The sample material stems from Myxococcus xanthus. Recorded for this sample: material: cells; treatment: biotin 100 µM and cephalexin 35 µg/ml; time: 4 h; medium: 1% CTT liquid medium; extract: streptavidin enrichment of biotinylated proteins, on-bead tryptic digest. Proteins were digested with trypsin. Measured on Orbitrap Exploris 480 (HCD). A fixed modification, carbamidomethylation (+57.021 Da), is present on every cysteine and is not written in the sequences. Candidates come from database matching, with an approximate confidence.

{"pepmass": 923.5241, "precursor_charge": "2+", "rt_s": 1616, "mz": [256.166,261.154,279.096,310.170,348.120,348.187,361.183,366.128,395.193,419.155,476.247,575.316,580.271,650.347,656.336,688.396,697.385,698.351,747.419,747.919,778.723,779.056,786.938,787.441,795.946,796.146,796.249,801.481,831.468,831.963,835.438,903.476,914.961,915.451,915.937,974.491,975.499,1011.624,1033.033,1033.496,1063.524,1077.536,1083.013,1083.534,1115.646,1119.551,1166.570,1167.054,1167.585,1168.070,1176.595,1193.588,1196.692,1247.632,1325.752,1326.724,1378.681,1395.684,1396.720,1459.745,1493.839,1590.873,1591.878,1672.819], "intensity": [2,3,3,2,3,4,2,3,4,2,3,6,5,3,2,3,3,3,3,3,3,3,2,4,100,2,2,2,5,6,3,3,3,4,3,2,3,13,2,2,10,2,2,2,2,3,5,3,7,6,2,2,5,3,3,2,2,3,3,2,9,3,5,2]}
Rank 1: ALAPPAEGQPLLIVQSGGK
Certainty: confident, 99%
Calculated monoisotopic mass: 1845.0360 Da; Error: -1.3 ppm; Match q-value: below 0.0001; Order not shown by the fragments: A1-L2, P5-A6, G8-Q9, P10-L11, G17-K19
Annotation: 261.15 is y3+, 348.19 is y4+, 476.25 is y5+, 575.32 is y6+, 688.40 is y7+, 801.48 is y8+, 1011.62 is y10+, 1196.69 is y12+, 1325.75 is y13+, 1493.84 is y15+, 747.42 is y15++, 1590.87 is y16+, 795.95 is y16++, 831.47 is y17++, 256.17 is b3+, 650.35 is b7+, 835.44 is b9+, 786.94 is y16-H2O++, 787.44 is y16-NH3++, 915.45 is b10-NH3+, 395.19 is internal PPAE, 580.27 is internal PPAEGQ, 747.92 is y15++ isotope, 831.96 is y17++ isotope, 1591.88 is y16+ isotope